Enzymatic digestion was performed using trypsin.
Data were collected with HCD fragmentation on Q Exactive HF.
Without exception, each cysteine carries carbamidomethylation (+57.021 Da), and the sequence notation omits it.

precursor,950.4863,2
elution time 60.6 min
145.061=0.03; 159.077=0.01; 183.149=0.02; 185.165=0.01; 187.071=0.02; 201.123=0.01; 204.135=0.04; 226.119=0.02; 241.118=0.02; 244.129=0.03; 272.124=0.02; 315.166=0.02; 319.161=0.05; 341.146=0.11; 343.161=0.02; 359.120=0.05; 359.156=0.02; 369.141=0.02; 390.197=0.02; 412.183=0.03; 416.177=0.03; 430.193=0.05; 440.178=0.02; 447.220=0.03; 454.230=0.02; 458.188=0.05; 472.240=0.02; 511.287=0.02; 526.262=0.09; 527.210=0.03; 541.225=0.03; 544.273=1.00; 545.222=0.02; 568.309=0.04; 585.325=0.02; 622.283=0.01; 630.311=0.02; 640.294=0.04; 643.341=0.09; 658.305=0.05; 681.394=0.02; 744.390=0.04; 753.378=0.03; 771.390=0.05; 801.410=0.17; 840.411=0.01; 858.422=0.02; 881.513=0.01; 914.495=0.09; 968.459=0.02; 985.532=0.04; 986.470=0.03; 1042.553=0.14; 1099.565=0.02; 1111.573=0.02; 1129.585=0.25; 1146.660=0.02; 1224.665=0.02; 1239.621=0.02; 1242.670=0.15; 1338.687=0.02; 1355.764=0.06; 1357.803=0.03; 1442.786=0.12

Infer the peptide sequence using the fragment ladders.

For precursor m/z 950.4863 and charge 2+: neutral mass 1898.958 Da.

The y-ion series, read from the C-terminus, with a start of 19.018 (water plus a proton):
y2 204.135: +185.117 = possibly G + K
y3 319.161: +115.026 = D
y4 390.197: +71.036 = A
y5 447.220: +57.023 = G
y6 544.273: +97.053 = P
y7 643.341: +99.068 = V
y8 744.390: +101.049 = T
y9 801.410: +57.020 = G
y10 914.495: +113.085 = L/I
y11 985.532: +71.037 = A
y12 1042.553: +57.021 = G
y13 1129.585: +87.032 = S
y14 1242.670: +113.085 = L/I
y15 1355.764: +113.094 = L/I
y16 1442.786: +87.022 = S
MH+ exceeds the last y ion by 457.18, corresponding to a gap, left open

The b ions, taken from the N-terminus, build up from a proton (1.007):
b ion 187.071: +186.064 = possibly W, or A + D, or E + G
b ion 359.120: +172.049 = possibly D + G
b ion 458.188: +99.068 = V
b ion 545.222: +87.034 = S
b ion 658.305: +113.083 = L/I
b ion 771.390: +113.085 = L/I
b ion 858.422: +87.032 = S
b ion 1099.565: +241.143 = possibly L/I + Q

Partial sequence: <gap 186.064><gap 172.049>VSLLSGALGTVPGAD<gap 185.117>. Mass does not tell L from I, so L stands for either.

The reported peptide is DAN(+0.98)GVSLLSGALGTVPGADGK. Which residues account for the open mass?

186.064 = DA (calculated 186.064)
172.049 = N(+0.98)G (calculated 172.048)
185.117 = GK (calculated 185.116)
The peptide's calculated mass is 1898.959 Da.

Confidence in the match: firm, 98%
Peak assignments:
145.061	int(SG)
159.077	a2
187.071	b2
201.123	int(SL)
204.135	y2
226.119	int(PGA)
244.129	int(GVS)
272.124	int(N(+0.98)GV)
319.161	y3
341.146	int(PGAD)
343.161	int(AN(+0.98)GV)
359.120	b4
359.156	int(N(+0.98)GVS)
390.197	y4
430.193	y5-NH3
440.178	b5-H2O
447.220	y5
458.188	b5
526.262	y6-H2O
527.210	b6-H2O
544.273	y6
545.222	b6
630.311	a7
640.294	b7-H2O
643.341	y7
658.305	b7
744.390	y8
753.378	b8-H2O
771.390	b8
801.410	y9
840.411	b9-H2O
858.422	b9
914.495	y10
985.532	y11
1042.553	y12
1099.565	b12
1111.573	y13-H2O
1129.585	y13
1224.665	y14-H2O
1239.621	b14-H2O
1242.670	y14
1338.687	b15-H2O
1355.764	y15
1442.786	y16